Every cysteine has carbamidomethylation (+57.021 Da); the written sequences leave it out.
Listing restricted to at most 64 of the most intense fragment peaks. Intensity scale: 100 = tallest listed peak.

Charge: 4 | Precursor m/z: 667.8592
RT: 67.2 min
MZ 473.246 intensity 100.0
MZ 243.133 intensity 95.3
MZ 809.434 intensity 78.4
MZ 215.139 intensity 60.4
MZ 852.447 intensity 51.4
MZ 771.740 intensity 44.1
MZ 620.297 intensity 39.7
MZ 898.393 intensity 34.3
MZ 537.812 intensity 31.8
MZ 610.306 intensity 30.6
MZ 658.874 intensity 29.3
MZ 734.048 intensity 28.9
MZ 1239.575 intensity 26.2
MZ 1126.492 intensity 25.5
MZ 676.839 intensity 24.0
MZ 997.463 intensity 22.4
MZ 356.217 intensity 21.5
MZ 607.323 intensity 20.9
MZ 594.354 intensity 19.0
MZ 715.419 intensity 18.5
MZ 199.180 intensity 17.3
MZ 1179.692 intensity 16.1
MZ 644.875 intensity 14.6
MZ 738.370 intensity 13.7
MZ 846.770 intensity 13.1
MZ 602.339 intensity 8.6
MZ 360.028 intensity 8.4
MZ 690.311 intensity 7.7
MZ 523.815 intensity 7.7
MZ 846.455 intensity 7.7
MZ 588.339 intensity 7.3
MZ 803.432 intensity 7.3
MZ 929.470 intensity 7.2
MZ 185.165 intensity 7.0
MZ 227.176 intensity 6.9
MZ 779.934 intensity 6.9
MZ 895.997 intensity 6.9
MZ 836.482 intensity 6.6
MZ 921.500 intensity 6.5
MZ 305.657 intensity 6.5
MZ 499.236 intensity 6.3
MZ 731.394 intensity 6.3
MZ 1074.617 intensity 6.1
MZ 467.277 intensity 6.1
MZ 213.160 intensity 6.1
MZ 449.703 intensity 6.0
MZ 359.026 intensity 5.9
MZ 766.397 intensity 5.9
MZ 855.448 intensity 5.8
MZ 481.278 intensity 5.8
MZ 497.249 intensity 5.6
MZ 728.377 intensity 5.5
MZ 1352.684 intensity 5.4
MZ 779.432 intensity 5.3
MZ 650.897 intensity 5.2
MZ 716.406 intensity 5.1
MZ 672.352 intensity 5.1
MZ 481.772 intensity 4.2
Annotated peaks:
* 199.18 = int IL-CO
* 215.14 = a2
* 227.18 = int IL
* 243.13 = b2
* 305.66 = y5 2+
* 356.22 = b3
* 449.70 = y7 2+
* 473.25 = y4
* 497.25 = y12 3+
* 499.24 = y8 2+
* 607.32 = y20 4+
* 610.31 = y5
* 620.30 = y10 2+
* 658.87 = b11 2+
* 676.84 = y11 2+
* 715.42 = b12 2+
* 734.05 = y18 3+
* 738.37 = y6
* 771.74 = y19 3+
* 809.43 = y20 3+
* 836.48 = b14 2+
* 852.45 = y21 3+
* 898.39 = y7
* 929.47 = y16 2+
* 997.46 = y8
* 1126.49 = y9
* 1179.69 = b10
* 1239.58 = y10
* 1352.68 = y11
Assignment: IEILWRPLTGHLLEVCQHPNSR (confidence 99%)
PTMs: only the fixed ones
Theoretical neutral mass: 2667.4068 Da
Error: +0.3 ppm
Cleavages seen: 14 of 21
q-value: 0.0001
Stretches of unproven order: W5-R6, P7-G10, P19-R22

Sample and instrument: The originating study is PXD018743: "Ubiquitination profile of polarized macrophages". The sample derives from Mus musculus. Conditions of this sample: material: macrophages; treatment: lipopolysaccharide; extract: K-ε-GG ubiquitin remnant peptide enrichment. enzyme=trypsin. Instrument: Q Exactive; fragmentation: HCD.